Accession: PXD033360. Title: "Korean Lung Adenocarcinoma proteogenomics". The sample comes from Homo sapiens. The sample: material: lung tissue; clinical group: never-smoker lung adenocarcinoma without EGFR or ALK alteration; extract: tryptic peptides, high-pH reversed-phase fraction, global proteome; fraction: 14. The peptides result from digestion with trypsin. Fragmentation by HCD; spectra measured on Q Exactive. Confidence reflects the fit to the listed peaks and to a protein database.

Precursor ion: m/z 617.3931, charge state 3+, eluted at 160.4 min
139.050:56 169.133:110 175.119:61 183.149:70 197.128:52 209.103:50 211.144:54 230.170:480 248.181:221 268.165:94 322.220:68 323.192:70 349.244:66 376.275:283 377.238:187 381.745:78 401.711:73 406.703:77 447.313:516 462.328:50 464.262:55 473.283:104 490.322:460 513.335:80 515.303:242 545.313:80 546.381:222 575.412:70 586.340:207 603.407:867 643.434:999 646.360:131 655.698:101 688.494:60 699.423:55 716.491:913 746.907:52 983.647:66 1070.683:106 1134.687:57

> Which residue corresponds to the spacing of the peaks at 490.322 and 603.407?
Difference 113.085, in line with leucine or isoleucine (L/I) (residue mass 113.084).

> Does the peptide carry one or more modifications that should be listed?
Yes. The peptide carries the following: a TMT 6/10/11-plex tag on the N-terminus and a TMT 6/10/11-plex tag on K13.

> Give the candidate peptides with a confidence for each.
[TMT6plex]-FLIIPLGSHPVAK[TMT6plex] (confident, 99%)

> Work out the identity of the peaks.
169.13 is int(PV-28), 183.15 is int(IP-28), 197.13 is int(PV), 211.14 is int(IP), 230.17 is whole tag, 268.17 is int(PLG), 322.22 is y4^2+, 349.24 is a1, 376.28 is y1, 377.24 is b1, 447.31 is y2, 462.33 is a2, 490.32 is b2, 546.38 is y3, 575.41 is a3, 603.41 is b3, 643.43 is y4, 688.49 is a4, 716.49 is b4, 983.65 is b7, 1070.68 is b8, 1134.69 is y9